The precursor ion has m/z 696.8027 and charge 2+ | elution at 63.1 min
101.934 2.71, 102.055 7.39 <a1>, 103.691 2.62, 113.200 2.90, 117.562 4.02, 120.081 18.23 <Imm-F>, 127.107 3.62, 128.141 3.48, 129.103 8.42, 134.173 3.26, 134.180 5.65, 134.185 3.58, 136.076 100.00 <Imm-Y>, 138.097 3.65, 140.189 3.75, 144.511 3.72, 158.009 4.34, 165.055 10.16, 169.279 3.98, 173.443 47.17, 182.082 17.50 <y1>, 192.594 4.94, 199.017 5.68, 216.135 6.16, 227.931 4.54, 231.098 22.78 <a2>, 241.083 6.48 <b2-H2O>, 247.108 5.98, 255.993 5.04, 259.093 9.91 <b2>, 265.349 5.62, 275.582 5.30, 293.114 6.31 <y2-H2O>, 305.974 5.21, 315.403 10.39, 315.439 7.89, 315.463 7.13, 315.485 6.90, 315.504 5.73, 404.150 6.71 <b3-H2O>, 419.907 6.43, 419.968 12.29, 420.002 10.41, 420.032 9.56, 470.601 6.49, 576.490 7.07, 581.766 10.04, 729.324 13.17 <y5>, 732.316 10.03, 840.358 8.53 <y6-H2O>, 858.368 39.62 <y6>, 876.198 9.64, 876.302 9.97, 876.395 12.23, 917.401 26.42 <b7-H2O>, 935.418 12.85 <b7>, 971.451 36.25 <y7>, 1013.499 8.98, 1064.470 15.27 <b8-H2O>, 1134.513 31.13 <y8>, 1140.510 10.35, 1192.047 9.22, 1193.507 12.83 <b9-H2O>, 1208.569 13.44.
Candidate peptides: {"EEYLERDFEY": 0.99}
Modified residues: none
Calculated monoisotopic mass: 1391.5881 Da
Mass error: +2.0 ppm
Cleavages seen: 6 of 9

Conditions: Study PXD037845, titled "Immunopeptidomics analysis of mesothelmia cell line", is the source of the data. The biological source of the sample is Homo sapiens. No protease step here; the peptides were measured undigested. MS instrument: Orbitrap Fusion.